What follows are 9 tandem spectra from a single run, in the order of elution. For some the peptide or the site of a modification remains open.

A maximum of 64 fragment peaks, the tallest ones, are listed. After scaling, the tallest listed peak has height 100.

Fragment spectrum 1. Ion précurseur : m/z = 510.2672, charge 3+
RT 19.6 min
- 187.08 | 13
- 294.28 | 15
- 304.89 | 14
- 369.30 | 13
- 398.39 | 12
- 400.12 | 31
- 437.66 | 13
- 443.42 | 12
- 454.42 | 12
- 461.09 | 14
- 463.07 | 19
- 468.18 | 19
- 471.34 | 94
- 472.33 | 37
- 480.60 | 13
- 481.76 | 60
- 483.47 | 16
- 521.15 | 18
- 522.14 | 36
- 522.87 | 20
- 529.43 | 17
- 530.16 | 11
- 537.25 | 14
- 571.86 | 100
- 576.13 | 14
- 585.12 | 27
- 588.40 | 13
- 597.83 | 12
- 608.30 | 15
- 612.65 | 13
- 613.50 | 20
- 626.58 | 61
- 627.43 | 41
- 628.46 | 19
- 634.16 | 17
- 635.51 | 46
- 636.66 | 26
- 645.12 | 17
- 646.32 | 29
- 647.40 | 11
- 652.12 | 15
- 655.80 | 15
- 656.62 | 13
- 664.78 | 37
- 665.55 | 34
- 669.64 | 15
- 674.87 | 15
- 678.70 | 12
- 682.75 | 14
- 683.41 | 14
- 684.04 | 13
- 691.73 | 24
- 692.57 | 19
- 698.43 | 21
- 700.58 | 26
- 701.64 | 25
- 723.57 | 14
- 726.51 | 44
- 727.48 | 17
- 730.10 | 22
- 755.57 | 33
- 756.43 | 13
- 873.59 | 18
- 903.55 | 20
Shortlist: {"RENVFQEHQTLK": "95%"}
Chemical formula: C66H105N21O21; Error: +0.2 ppm; Measured neutral mass: 1527.780 Da; Residues the ladder does not order: R1-N3, V4-F5, L11-K12
Annotated peaks:
- b3+, 400.12
- b8++, 521.15
- b9++, 585.12
- y5+, 626.58
- b10++, 635.51
- b5+, 646.32
- b5+ isotope, 647.40
- y6+, 755.57
- y6+ isotope, 756.43
- b7+, 903.55

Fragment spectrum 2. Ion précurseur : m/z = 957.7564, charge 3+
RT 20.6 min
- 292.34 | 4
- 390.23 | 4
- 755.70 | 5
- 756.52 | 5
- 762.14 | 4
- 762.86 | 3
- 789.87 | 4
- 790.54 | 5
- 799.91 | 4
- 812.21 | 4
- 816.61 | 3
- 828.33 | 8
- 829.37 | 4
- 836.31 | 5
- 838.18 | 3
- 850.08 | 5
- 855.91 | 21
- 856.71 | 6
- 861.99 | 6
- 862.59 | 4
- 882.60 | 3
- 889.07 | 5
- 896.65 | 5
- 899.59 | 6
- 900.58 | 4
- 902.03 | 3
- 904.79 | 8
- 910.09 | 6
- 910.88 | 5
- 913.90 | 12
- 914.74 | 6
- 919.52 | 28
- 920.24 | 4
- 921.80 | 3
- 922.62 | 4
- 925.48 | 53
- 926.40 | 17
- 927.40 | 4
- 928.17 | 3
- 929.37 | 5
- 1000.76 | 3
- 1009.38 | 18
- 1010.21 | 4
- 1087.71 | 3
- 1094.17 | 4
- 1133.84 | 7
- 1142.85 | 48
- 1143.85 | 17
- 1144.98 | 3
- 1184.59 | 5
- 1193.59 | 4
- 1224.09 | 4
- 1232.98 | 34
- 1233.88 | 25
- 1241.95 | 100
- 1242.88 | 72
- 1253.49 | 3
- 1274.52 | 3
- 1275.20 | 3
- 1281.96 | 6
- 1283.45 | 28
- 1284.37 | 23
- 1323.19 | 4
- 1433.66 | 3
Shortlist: {"AHT(+79.97)PTPGIYMGRPTHSGGGGGGGGGGGGGGGGR": "65%", "AHTPT(+79.97)PGIYMGRPTHSGGGGGGGGGGGGGGGGR": "20%"}
Measured neutral mass: 2870.247 Da
Annotated peaks (first sequence):
- b3+, 390.23
- y30+++, 828.33
- y31-H3PO4+++ or b30-H2O+++, 855.91
- parent-H3PO4+++, 925.48
- b19-H3PO4++, 929.37
- y25++, 1009.38
- y27++, 1094.17
- y28++, 1142.85
- y30-H2O++ or y30-NH3++, 1232.98
- y30++, 1241.95

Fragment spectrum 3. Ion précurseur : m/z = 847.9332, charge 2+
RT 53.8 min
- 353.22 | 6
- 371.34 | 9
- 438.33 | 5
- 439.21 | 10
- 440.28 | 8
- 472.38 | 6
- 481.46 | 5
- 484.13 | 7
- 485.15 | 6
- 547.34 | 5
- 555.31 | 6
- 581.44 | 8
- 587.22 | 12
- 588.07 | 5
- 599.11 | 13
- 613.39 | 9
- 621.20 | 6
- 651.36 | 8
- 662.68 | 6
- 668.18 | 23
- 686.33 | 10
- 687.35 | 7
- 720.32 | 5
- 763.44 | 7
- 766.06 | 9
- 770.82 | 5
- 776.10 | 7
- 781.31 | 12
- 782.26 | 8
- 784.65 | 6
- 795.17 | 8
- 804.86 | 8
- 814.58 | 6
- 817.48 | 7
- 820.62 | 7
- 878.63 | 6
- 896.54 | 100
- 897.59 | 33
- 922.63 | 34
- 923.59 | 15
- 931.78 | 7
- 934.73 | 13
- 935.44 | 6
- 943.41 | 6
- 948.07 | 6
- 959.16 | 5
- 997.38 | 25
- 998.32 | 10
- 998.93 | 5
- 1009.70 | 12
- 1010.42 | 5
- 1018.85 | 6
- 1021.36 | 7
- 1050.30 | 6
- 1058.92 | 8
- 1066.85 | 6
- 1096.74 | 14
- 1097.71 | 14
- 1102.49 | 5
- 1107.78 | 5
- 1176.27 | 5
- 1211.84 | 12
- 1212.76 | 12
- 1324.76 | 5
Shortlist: {"(+26.02)-ETNLDSLPLVDTHSK": "85%"}
Error: -0.3 ppm; Measured neutral mass: 1693.852 Da; Residues the ladder does not order: E1-L4, S6-V10, T12-K15
Annotated peaks:
- y3+ or b3+, 371.34
- y4+, 472.38
- b5-H2O+, 581.44
- y5+, 587.22
- y5+ isotope, 588.07
- b5+, 599.11
- b6+ or y6+, 686.33
- y8+ or b8+, 896.54
- y9+ or b9+, 1009.70
- y10+, 1096.74
- y11+, 1211.84

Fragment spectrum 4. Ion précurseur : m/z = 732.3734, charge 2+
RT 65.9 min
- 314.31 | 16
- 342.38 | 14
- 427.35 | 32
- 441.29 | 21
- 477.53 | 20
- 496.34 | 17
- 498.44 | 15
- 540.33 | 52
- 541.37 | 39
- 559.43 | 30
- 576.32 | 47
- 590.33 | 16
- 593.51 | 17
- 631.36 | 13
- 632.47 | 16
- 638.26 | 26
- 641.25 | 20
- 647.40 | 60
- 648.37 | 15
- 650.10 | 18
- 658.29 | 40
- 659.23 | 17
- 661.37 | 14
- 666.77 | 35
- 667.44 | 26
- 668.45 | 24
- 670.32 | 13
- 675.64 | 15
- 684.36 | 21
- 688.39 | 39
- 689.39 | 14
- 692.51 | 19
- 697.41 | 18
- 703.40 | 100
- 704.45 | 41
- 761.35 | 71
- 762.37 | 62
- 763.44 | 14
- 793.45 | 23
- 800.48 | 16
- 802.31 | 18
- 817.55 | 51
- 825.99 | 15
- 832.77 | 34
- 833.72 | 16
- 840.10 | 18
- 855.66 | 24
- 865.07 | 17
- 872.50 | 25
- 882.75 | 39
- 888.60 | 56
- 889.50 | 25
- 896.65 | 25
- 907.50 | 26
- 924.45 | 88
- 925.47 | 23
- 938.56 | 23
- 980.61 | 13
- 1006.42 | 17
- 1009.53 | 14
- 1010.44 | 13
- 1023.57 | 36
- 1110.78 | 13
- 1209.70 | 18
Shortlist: {"IIDVVYNASNNEL": "99%"}
Chemical formula: C64H102N16O23; Error: +1.3 ppm; Measured neutral mass: 1462.732 Da; Residues the ladder does not order: I1-D3, S9-L13
Annotated peaks:
- a3+, 314.31
- b3+, 342.38
- b4+, 441.29
- b5+, 540.33
- y5+, 576.32
- y6+, 647.40
- y6+ isotope, 648.37
- b6+, 703.40
- b6+ isotope, 704.45
- y7+, 761.35
- b7-NH3+, 800.48
- b7+, 817.55
- b8+, 888.60
- b8+ isotope, 889.50
- y8+, 924.45
- y8+ isotope, 925.47
- y9+, 1023.57

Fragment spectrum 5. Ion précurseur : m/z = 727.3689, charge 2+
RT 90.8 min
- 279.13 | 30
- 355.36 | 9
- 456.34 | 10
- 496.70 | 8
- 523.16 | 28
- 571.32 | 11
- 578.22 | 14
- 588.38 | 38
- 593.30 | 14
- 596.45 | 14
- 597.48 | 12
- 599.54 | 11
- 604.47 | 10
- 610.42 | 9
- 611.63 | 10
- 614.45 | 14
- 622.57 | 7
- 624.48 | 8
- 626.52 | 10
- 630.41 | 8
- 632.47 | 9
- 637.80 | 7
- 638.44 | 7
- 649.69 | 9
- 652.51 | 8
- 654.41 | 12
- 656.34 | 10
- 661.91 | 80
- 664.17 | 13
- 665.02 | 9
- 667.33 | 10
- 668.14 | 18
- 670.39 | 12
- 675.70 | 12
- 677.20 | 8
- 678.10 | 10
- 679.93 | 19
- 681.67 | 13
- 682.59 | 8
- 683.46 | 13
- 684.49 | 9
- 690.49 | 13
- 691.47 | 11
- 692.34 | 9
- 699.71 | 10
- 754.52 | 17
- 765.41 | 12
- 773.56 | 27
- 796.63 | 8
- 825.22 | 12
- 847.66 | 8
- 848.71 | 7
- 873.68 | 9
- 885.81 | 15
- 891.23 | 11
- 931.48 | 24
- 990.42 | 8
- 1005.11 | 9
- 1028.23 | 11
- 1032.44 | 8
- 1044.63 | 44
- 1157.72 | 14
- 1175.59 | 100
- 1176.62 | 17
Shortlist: {"IIGATDSSGELMFL": "99%"}
Chemical formula: C64H104N14O22S; Error: +4.3 ppm; Measured neutral mass: 1452.723 Da; Residues the ladder does not order: I1-A4, S8-G9, F13-L14
Annotated peaks:
- y2+, 279.13
- b4+, 355.36
- b5+, 456.34
- y4+, 523.16
- b6+, 571.32
- a7+, 630.41
- y5+, 652.51
- y7+, 796.63
- b10+, 931.48
- b11+, 1044.63
- b12-H2O+, 1157.72
- b12+, 1175.59
- b12+ isotope, 1176.62

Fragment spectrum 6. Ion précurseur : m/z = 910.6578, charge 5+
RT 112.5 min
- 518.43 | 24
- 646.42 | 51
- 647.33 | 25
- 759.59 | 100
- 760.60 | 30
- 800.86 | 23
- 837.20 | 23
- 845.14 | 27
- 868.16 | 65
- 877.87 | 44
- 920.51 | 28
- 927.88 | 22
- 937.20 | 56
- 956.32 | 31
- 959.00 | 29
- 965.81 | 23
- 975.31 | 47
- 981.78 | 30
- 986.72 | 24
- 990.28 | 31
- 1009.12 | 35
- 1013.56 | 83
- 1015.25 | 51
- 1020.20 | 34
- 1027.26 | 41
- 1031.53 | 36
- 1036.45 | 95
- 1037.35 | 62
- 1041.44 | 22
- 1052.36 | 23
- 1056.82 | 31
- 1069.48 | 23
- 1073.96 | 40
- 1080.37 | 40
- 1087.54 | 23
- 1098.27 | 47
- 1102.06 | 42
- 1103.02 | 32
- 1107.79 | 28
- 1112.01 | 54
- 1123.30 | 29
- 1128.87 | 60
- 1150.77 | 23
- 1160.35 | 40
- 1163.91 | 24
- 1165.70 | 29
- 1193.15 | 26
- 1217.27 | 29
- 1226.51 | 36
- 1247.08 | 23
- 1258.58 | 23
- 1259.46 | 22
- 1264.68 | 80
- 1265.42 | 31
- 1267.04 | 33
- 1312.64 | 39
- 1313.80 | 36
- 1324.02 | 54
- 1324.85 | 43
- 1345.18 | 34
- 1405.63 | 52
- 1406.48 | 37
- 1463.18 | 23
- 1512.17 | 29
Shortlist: {"LTIVDAVGFGDQINKDESYRPIVDYIDAQFENYLQEELK as its M+1 isotope": "80%"}
Measured neutral mass: 4548.253 Da (M+1 peak)
Annotated peaks:
- y4+, 518.43
- y5+, 646.42
- y5+ isotope, 647.33
- y6+, 759.59
- y6+ isotope, 760.60
- y8+, 1036.45
- y8+ isotope, 1037.35
- b20++ or y27+++, 1112.01
- b30+++, 1128.87
- b21++, 1160.35
- y9+, 1165.70
- y10+, 1312.64
- y10+ isotope, 1313.80
- y21++ or b24++, 1324.02
- b25++, 1405.63

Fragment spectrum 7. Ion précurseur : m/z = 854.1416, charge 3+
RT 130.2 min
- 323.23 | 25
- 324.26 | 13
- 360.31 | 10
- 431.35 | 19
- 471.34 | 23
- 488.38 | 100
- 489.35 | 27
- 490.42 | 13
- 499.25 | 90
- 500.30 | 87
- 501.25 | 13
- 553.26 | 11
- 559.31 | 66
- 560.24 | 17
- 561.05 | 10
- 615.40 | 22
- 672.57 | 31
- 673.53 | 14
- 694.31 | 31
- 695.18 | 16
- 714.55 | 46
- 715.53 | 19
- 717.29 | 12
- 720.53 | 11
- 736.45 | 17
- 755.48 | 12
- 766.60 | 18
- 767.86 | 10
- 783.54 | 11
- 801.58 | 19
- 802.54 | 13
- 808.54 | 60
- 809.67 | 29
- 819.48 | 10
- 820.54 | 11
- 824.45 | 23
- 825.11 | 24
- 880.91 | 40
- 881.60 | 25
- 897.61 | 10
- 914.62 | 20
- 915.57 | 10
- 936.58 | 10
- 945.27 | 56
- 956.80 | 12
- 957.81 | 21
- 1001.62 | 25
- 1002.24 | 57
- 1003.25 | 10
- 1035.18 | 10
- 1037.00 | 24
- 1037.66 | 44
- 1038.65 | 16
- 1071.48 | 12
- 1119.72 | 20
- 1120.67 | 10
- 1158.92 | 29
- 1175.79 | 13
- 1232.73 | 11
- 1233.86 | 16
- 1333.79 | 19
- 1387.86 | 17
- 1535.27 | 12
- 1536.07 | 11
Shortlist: {"PVYLAAVLEYLTAEILELAGNAAR": "99%"}
Chemical formula: C118H190N28O35; Error: +3.2 ppm; Measured neutral mass: 2559.403 Da; Residues the ladder does not order: P1-Y3, L4-A6, L8-Y10, L11-T12, A13-E14, N21-R24
Annotated peaks:
- b3+, 360.31
- y4+, 431.35
- y5-NH3+, 471.34
- y5+, 488.38
- y5+ isotope, 489.35
- y6+, 559.31
- y6+ isotope, 560.24
- b6+, 615.40
- y7+, 672.57
- y7+ isotope, 673.53
- b13-H2O++, 694.31
- b7+, 714.55
- b7+ isotope, 715.53
- b14++, 767.86
- y8-H2O+, 783.54
- y8+, 801.58
- b16++, 880.91
- y9-NH3+, 897.61
- y9+, 914.62
- y9+ isotope, 915.57
- b17++, 945.27
- b18++, 1001.62
- b10+, 1119.72
- b10+ isotope, 1120.67
- b12+, 1333.79

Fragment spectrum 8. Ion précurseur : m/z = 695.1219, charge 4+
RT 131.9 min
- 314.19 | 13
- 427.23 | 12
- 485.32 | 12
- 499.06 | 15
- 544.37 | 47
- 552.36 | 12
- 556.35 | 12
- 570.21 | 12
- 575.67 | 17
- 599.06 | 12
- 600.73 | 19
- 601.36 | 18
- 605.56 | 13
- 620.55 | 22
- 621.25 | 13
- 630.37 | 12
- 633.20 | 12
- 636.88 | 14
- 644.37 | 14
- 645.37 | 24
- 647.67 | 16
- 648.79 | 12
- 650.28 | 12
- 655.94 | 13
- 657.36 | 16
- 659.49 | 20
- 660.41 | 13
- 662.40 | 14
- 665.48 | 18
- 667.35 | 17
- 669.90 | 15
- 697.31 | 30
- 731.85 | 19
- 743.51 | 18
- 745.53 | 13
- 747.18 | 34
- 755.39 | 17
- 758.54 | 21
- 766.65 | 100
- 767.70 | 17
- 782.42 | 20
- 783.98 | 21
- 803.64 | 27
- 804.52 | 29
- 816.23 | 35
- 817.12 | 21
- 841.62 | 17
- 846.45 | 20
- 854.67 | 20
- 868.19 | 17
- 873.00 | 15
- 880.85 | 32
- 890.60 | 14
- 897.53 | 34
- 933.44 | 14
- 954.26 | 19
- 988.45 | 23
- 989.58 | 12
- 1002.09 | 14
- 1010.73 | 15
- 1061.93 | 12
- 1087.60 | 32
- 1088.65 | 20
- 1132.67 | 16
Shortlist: {"VGAGAPVYMAAVLEYLTAEILELAGNAA": "60%"}
Measured neutral mass: 2776.458 Da
Annotated peaks:
- y4-H2O+, 314.19
- b12++, 544.37
- b7+, 552.36
- y7+, 645.37
- b14++, 665.48
- b8-H2O+, 697.31
- b15++, 747.18
- y8+, 758.54
- b16++, 803.64
- b9+, 846.45
- b19++, 954.26
- b11+, 988.45
- b11+ isotope, 989.58
- b20++, 1010.73
- b12+, 1087.60
- b12+ isotope, 1088.65

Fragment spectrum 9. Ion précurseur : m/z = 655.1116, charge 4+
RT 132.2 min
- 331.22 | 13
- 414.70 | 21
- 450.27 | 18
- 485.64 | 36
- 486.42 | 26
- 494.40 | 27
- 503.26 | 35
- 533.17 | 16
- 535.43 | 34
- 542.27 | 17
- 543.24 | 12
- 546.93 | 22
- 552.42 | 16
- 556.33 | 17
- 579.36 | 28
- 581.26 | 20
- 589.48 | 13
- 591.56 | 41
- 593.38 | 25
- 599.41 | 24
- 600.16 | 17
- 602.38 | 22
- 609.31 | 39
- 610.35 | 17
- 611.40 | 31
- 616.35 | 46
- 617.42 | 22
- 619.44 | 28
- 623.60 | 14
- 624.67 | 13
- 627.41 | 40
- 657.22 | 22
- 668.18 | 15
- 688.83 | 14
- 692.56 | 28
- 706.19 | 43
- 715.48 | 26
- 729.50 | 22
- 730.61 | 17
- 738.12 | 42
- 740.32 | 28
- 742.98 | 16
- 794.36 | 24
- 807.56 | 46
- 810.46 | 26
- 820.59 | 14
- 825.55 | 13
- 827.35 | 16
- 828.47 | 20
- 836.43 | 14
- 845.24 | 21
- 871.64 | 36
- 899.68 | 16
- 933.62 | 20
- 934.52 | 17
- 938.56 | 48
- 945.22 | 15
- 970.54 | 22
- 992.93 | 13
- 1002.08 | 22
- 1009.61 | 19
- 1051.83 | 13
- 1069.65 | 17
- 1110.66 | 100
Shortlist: {"VGAGAPVYLAAVLEYLTAEILELAGN": "90%"}
Chemical formula: C121H193N27O37; Error: +4.7 ppm; Measured neutral mass: 2616.417 Da; Residues the ladder does not order: V1-V7, L13-Y15, L16-T17, A18-E19, E22-N26
Annotated peaks:
- y5+, 503.26
- b7+, 552.42
- y6+, 616.35
- y6+ isotope, 617.42
- b8+, 715.48
- y7+, 729.50
- b15++, 738.12
- b9-H2O+, 810.46
- b9+, 828.47
- b17++, 845.24
- b18-H2O++, 871.64
- b10+, 899.68
- b19++, 945.22
- b11+, 970.54
- b12+, 1069.65

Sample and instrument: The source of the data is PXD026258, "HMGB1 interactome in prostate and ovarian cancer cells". Organism(s): Homo sapiens. Sample conditions: material: cancer cells. The protease here was trypsin. How were the spectra acquired? On LTQ Orbitrap Velos, using CID. Expect fragment mass errors of up to 0.5 m/z.